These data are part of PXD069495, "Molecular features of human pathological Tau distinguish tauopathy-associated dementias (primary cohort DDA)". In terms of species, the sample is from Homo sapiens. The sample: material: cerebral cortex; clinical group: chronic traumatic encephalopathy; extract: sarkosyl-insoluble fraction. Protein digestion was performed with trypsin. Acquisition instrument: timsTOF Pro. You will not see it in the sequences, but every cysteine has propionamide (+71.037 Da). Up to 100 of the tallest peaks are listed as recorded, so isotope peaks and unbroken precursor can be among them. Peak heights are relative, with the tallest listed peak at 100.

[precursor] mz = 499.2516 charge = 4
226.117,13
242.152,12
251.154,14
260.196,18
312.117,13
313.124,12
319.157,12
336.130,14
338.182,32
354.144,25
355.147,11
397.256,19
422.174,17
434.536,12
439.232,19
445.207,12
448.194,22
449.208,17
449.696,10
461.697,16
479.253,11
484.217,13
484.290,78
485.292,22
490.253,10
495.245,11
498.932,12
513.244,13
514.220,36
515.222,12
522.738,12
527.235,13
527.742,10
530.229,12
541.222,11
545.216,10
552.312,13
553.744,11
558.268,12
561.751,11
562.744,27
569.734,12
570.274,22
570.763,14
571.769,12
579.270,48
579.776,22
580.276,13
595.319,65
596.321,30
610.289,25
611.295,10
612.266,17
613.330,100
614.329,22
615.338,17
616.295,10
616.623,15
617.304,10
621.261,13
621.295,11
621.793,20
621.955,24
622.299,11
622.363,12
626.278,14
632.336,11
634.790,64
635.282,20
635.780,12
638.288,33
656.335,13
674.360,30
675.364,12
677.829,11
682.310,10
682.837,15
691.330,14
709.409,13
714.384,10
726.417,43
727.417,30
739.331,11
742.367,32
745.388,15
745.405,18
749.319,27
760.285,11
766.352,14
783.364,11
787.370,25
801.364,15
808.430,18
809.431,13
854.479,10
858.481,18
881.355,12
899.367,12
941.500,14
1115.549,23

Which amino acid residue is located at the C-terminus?
Lysine, i.e. K.

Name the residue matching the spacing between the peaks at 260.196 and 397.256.
The gap equals 137.060 and corresponds to histidine (H), which has a residue mass of 137.059.

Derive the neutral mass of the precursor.
That works out to 1992.977 Da: (m/z − 1.00728) × 4.

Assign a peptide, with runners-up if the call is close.
LQDKQEHCSQLESHLK [0.99]

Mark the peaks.
b5+ 613.330, y4+ 484.290, b5-H2O+ 595.319, b10++ 634.790, y6+ 726.417, b6+ 742.367, int. SHL 338.182, y6+ isotope 727.417, b5-H2O+ isotope 596.321, int. ESH 354.144, y9+ 1115.549, y4+ isotope 485.292, b5+ isotope 614.329, y3+ 397.256, y2+ 260.196, b5+ 2nd isotope 615.338, b15+++ 616.623, int. ESH-H2O 336.130, b9++ 570.763, b11++ 691.330, y8+ 941.500, b10-NH3++ 626.278, b8++ 527.235, b2+ 242.152, int. ESH isotope 355.147, b9-H2O++ 561.751, y7+ 854.479

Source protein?
Early endosome antigen 1 (EEA1, Q15075), residues 697 to 712.

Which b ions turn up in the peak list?
b2, b5, b6, b8, b9, b10, b11 and b15.

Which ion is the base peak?
That peak, m/z 613.330, is b5+: the first 5 residues (LQDKQ), charge 1+.

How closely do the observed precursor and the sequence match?
Expected m/z 499.2495; deviation +4.3 ppm.